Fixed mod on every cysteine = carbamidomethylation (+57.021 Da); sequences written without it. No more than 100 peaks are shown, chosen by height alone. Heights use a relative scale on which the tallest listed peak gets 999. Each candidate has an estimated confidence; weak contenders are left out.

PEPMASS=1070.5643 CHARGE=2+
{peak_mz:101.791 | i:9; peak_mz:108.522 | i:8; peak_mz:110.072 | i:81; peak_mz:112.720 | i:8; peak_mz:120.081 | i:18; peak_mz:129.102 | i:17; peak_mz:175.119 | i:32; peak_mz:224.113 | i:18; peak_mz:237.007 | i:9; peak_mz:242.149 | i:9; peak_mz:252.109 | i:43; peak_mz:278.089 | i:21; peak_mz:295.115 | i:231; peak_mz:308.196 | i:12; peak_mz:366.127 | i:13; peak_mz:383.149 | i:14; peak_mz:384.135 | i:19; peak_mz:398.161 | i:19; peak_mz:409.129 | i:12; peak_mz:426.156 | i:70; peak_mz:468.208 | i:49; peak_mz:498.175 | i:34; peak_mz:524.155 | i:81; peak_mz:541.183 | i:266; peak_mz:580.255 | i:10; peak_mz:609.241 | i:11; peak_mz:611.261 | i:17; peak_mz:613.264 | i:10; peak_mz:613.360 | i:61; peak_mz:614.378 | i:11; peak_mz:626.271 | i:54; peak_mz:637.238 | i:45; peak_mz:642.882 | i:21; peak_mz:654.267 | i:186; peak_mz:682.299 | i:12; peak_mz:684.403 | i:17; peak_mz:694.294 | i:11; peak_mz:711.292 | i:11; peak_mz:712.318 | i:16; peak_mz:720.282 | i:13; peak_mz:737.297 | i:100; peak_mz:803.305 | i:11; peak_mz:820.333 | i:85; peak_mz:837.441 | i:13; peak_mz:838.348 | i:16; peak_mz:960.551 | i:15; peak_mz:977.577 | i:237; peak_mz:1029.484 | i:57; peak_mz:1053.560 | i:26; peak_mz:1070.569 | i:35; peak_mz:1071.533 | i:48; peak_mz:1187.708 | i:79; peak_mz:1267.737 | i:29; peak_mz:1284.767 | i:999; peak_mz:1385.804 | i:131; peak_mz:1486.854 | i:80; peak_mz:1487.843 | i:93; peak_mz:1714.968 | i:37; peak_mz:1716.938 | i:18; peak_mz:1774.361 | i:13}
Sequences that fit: {"[Carbamyl]-NHMDITTPPLPPVAPEVLR": "90%"}
Modifications: carbamylation on the N-terminus
Elemental formula: C95H154N26O28S
Theoretical neutral mass: 2139.1147 Da
Mass error: -0.3 ppm
Matched intensity: 80%
Bonds covered: 11 of 18
Protein match: Constitutive coactivator of PPAR-gamma-like protein 1 (FAM120A, Q9NZB2)
Protein's organism: Homo sapiens
Order taken from the database: N1-H2, P9-L10, P11-V13, P15-L18
Assignments: 175.119 is y1, 613.360 is y5, 684.403 is y6, 977.577 is y9, 1187.708 is y11, 1284.767 is y12, 642.882 is y12²⁺, 1385.804 is y13, 1486.854 is y14, 1714.968 is y16, 295.115 is b2, 426.156 is b3, 541.183 is b4, 654.267 is b5, 960.551 is y9-NH3, 1267.737 is y12-NH3, 278.089 is b2-NH3, 409.129 is b3-NH3, 524.155 is b4-NH3, 637.238 is b5-NH3, 737.297 is b6-H2O, 838.348 is b7-H2O, 398.161 is a3, 626.271 is a5, 1070.569 is prec²⁺, 308.196 is int. PPL, 384.135 is int. HMD, 110.072 is Imm-H

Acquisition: Sample species: Homo sapiens. Experimental condition: strain: MCF7; material: whole cell lysate; extract: affinity pull-down on immobilised UNC0965 (biotinylated UNC0638). The digestion used trypsin. Analysis was carried out on Q Exactive. Fragments with a clear isotope pattern were recalculated as singly charged ions.